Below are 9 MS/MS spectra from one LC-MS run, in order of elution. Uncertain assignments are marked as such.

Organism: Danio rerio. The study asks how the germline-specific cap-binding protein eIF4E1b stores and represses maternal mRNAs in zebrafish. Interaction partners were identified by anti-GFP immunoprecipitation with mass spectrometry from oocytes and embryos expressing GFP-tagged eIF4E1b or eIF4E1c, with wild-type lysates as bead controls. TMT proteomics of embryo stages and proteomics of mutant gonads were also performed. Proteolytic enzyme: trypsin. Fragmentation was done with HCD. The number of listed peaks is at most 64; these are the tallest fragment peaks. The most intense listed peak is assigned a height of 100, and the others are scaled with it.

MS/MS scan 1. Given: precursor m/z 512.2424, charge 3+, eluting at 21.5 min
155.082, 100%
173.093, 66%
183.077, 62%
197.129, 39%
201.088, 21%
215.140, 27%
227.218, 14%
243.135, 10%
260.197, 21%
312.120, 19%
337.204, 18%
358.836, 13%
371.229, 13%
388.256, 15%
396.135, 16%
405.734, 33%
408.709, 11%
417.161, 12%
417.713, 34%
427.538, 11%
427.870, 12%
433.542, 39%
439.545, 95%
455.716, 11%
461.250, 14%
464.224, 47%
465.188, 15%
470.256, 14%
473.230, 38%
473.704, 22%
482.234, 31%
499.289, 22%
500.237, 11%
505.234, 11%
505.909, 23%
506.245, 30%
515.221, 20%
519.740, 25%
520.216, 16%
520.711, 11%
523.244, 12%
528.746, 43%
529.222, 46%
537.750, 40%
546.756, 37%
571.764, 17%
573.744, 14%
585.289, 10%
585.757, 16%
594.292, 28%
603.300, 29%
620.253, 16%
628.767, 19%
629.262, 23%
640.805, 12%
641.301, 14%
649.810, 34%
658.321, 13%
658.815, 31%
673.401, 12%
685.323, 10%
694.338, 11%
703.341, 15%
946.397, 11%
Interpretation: EAELEEHREQIK with an aluminium ion in place of three protons (+23.958 Da); the site is not settled
Match confidence: good
Source protein: Eukaryotic translation initiation factor 4 gamma 1a isoform X1 (eif4g1a, A0A8M3B020)
Assigned peaks: 173.09 a2, 183.08 b2-18, 201.09 b2, 260.20 y2, 312.12 b3-18, 337.20 y5^2, 371.23 y3-17, 388.26 y3, 396.14 int. ELE[Cation:Al], 405.73 y6^2, 461.25 y7-18^2, 470.26 y7^2, 499.29 y4-18, 537.75 y8-18^2, 546.76 y8^2, 594.29 y9-18^2, 603.30 y9^2, 629.26 b10-18^2, 658.82 y10-18^2, 673.40 y5, 694.34 y11-18^2, 703.34 y11^2

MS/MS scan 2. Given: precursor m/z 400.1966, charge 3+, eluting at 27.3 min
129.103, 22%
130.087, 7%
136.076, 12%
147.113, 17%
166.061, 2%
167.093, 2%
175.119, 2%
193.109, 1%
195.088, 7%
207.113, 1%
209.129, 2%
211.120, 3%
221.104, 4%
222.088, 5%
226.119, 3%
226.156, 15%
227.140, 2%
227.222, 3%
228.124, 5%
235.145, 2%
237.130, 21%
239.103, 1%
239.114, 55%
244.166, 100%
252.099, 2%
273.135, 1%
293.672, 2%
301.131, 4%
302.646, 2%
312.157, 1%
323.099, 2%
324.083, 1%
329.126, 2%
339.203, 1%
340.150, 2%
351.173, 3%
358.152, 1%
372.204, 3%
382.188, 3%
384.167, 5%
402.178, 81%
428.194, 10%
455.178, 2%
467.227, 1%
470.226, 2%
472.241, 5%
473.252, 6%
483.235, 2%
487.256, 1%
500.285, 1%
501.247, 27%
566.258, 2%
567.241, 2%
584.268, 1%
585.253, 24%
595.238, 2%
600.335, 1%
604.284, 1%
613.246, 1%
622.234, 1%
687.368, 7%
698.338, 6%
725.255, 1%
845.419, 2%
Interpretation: THYVIN[Ammonia-loss]EDPK
Match confidence: fair
Assigned peaks: 129.10 y1-18, 130.09 y1-17, 136.08 imm(Y), 147.11 y1, 211.12 a2, 221.10 b2-18, 226.16 y2-18, 227.14 y2-17, 239.11 b2, 244.17 y2, 273.14 int. HY-28, 301.13 int. HY, 340.15 int. IN[Ammonia-loss]E, 384.17 b3-18, 402.18 b3, 455.18 int. IN[Ammonia-loss]ED, 470.23 y4-18, 473.25 a4, 483.24 b4-18, 501.25 b4, 567.24 y5-18, 585.25 y5, 698.34 y6

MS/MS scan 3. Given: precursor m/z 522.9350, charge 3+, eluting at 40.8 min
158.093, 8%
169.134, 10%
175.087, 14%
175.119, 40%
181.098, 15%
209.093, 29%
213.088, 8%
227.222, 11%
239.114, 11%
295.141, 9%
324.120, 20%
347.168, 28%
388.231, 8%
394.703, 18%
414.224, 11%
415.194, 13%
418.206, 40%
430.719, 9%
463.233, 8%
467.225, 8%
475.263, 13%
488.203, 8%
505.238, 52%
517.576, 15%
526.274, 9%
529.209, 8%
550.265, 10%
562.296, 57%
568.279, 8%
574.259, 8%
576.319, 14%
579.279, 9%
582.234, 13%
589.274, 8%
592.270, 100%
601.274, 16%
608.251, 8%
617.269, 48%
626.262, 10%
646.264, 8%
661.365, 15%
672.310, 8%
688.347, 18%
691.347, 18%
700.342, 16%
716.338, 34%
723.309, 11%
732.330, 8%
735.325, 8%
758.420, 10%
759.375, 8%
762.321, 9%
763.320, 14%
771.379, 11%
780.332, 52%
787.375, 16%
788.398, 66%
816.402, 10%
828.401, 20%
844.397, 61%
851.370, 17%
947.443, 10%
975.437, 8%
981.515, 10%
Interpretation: QEVQT[Dehydrated]PGSPVSSGGVR
Match confidence: tentative
Next best: QEVQTPGS[Dehydrated]PVSSGGVR [speculative]; QE[Dehydrated]VQTPGSPVSSGGVR [speculative]
Positional isomers that this scan does not fully resolve.
Source protein: Zygote arrest protein 1 (zar1, Q7T3T8)
Assigned peaks, taking the likeliest candidate: 158.09 y1-17, 175.12 y1, 388.23 y4, 414.22 y9-18^2, 467.23 b4-18, 475.26 y5, 550.27 b5-18, 562.30 y6, 568.28 b5, 661.37 y7, 758.42 y8, 981.52 y11-18

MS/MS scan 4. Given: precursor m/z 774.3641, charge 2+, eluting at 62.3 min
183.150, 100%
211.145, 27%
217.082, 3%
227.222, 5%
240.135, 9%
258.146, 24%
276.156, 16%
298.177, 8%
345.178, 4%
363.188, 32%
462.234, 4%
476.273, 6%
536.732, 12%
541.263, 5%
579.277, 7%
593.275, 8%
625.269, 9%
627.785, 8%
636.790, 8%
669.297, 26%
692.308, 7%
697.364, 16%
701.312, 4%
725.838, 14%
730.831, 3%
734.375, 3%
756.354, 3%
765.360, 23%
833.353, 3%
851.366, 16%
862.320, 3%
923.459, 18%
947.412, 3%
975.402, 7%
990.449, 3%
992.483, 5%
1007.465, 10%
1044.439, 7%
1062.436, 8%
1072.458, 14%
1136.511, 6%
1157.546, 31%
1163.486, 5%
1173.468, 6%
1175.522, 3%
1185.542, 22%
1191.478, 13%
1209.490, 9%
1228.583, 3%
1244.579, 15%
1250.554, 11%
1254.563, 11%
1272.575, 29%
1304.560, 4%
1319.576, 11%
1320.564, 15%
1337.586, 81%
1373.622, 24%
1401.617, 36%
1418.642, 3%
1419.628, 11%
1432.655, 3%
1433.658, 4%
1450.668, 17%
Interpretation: PISNERPEC[+45.9877]LSEK
Match confidence: good
Source protein: Eukaryotic translation initiation factor 4E transporter isoform X1 (eif4enif1, A0AC58JRD3)
Assigned peaks: 183.15 a2, 211.15 b2, 217.08 int. SE, 258.15 y2-18, 276.16 y2, 298.18 b3, 345.18 y3-18, 363.19 y3, 462.23 b8^2, 476.27 y4, 536.73 b9^2, 541.26 b5, 593.28 b10^2, 625.27 y5, 627.79 b11-18^2, 636.79 b11^2, 669.30 y11^2, 692.31 b12-18^2, 697.36 b6, 701.31 b12^2, 725.84 y12^2, 765.36 parent-18^2, 833.35 y7-18, 851.37 y7, 923.46 b8, 990.45 y8-17, 1007.47 y8, 1072.46 b9, 1136.51 y9, 1157.55 a10, 1185.54 b10, 1244.58 a11, 1250.55 y10, 1254.56 b11-18, 1272.58 b11, 1319.58 y11-18, 1320.56 y11-17, 1337.59 y11, 1373.62 a12, 1401.62 b12, 1432.66 y12-18, 1433.66 y12-18 13C, 1450.67 y12

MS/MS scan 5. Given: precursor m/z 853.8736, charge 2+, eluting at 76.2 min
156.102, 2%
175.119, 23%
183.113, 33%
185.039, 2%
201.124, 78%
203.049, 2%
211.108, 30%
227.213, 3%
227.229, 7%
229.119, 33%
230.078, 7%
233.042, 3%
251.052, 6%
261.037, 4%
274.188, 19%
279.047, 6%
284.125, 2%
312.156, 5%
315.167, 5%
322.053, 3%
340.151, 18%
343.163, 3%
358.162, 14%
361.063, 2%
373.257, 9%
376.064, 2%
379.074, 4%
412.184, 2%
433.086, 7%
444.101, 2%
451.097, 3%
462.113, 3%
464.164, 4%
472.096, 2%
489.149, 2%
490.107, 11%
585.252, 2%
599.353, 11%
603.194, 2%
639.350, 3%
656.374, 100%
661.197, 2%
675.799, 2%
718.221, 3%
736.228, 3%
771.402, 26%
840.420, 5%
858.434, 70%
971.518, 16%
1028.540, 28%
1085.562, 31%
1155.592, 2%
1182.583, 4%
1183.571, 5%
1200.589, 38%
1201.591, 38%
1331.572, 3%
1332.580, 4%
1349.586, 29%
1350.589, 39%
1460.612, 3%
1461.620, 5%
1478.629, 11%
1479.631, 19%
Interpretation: EVEC[+45.9877]N[+0.9840]GGLSDGPEVVR
Match confidence: good
Source protein: Eukaryotic translation initiation factor 4E transporter isoform X1 (eif4enif1, A0AC58JRD3)
Assigned peaks: 175.12 y1, 201.12 a2, 211.11 b2-18, 229.12 b2, 230.08 int. N[+0.9840]GG, 251.05 int. EC[+45.9877]-28, 261.04 int. EC[+45.9877]-18, 274.19 y2, 279.05 int. EC[+45.9877], 284.13 int. GPE, 315.17 int. GGLS, 322.05 int. C[+45.9877]N[+0.9840]G, 340.15 b3-18, 343.16 int. N[+0.9840]GGL, 358.16 b3, 373.26 y3, 379.07 int. C[+45.9877]N[+0.9840]GG, 451.10 int. EC[+45.9877]N[+0.9840]G, 489.15 b4-18, 599.35 y5, 639.35 y6-17, 656.37 y6, 661.20 b6-18, 718.22 b7-18, 736.23 b7, 771.40 y7, 840.42 y8-18, 858.43 y8, 971.52 y9, 1028.54 y10, 1085.56 y11, 1182.58 y12-18, 1183.57 y12-17, 1200.59 y12, 1201.59 y12 13C, 1331.57 y13-18, 1332.58 y13-18 13C, 1349.59 y13, 1350.59 y13 13C, 1460.61 y14-18, 1461.62 y14-18 13C, 1478.63 y14, 1479.63 y14 13C

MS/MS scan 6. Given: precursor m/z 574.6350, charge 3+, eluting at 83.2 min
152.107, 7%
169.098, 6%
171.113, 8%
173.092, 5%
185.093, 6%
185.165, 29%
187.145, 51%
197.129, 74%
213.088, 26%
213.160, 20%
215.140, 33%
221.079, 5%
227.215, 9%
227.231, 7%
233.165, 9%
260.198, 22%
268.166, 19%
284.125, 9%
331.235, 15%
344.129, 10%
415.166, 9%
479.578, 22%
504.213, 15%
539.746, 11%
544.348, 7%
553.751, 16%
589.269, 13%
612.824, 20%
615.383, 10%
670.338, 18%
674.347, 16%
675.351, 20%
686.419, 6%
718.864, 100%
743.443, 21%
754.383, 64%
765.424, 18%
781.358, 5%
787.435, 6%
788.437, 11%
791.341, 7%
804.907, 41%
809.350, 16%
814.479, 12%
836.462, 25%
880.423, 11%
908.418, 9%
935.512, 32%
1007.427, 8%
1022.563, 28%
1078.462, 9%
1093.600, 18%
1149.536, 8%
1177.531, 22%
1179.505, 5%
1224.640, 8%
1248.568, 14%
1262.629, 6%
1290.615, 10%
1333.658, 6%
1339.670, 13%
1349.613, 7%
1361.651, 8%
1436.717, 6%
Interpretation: unassigned

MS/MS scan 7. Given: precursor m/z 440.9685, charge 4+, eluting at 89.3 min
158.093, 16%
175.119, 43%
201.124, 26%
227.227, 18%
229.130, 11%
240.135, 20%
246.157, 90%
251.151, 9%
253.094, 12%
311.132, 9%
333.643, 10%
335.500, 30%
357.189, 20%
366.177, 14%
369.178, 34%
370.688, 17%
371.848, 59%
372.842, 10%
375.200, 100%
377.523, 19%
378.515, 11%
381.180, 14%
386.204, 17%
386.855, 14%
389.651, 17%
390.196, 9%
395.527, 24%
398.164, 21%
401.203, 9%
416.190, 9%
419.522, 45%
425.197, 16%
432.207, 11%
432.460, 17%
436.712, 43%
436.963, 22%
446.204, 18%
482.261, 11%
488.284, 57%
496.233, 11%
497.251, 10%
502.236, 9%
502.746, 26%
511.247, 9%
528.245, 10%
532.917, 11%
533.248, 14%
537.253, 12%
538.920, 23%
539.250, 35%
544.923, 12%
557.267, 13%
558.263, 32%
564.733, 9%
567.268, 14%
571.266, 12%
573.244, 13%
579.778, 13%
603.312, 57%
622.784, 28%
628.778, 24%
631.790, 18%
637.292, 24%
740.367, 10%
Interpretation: unidentified

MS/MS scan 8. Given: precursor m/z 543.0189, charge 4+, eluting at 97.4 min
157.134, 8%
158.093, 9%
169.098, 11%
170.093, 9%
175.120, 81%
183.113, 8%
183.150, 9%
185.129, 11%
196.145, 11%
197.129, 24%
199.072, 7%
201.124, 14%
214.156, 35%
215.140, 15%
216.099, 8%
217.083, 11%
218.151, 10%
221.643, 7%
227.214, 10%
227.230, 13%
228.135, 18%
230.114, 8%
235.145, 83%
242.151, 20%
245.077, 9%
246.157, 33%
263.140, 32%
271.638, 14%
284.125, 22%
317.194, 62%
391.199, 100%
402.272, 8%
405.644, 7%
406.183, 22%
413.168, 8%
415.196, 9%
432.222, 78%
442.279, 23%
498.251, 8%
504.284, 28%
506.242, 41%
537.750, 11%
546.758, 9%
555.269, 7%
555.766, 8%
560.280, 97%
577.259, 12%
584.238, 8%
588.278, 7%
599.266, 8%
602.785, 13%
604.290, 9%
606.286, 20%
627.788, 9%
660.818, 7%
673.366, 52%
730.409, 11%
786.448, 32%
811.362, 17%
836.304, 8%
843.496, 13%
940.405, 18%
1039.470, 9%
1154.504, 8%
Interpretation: YVQLPADEVDTQLLQDAAR and an aluminium ion in place of three protons (+23.958 Da), position not fixed by the fragments
Match confidence: good
Source protein: U6 snRNA-associated Sm-like protein LSm2 (smx5, Q5RKP8)
Assigned peaks: 158.09 y1-17, 169.10 int. PA, 175.12 y1, 199.07 int. DT-18, 214.16 int. QL-28, 217.08 int. DT, 228.14 int. VQ, 230.11 int. TQ, 235.15 a2, 242.15 int. QL, 246.16 y2, 263.14 b2, 271.64 y5-18^2, 317.19 y3, 391.20 b3, 415.20 y4-17, 432.22 y4, 504.28 b4, 560.28 y5, 673.37 y6, 786.45 y7, 811.36 b7, 940.41 b8, 1039.47 b9, 1154.50 b10

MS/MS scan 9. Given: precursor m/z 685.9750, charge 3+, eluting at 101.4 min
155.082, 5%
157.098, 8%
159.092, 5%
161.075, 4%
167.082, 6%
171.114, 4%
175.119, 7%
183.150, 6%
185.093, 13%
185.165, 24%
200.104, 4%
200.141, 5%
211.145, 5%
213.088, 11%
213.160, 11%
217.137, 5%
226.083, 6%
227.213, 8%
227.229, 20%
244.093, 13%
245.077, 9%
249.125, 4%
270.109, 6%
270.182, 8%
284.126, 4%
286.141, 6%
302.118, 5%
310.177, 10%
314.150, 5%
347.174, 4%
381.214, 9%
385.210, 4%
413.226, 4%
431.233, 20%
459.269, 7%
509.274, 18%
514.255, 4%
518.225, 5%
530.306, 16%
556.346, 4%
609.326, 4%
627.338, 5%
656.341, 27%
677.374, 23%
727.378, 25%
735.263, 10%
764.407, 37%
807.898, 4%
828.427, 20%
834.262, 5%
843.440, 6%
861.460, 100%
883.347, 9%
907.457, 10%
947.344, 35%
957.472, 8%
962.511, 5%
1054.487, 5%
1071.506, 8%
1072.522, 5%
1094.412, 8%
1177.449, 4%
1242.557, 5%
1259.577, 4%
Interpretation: LPGM[+15.9949]NC[+45.9877]GPDFTPSFANLGR
Match confidence: fair
Next best: LP[+15.9949]GMNC[+45.9877]GPDFTPSFANLGR [speculative]
Positional isomers that this scan does not fully resolve.
Source protein: Eukaryotic translation initiation factor 4 gamma 1-like isoform X1 (eif4g1b, A0AC58HE06)
Assigned peaks, taking the likeliest candidate: 155.08 int. PG, 157.10 int. PS-28, 167.08 int. PS-18, 171.11 int. LG, 175.12 y1, 183.15 a2, 185.09 int. PS, 211.15 b2, 213.09 int. PD, 249.13 int. FT, 270.11 int. GPD, 286.14 int. TPS, 302.12 int. PGM[+15.9949], 431.23 y8^2, 459.27 y4, 530.31 y5, 677.37 y6, 735.26 b7, 764.41 y7, 861.46 y8, 883.35 b9-64, 947.34 b9, 962.51 y9, 1094.41 b10, 1177.45 b11-18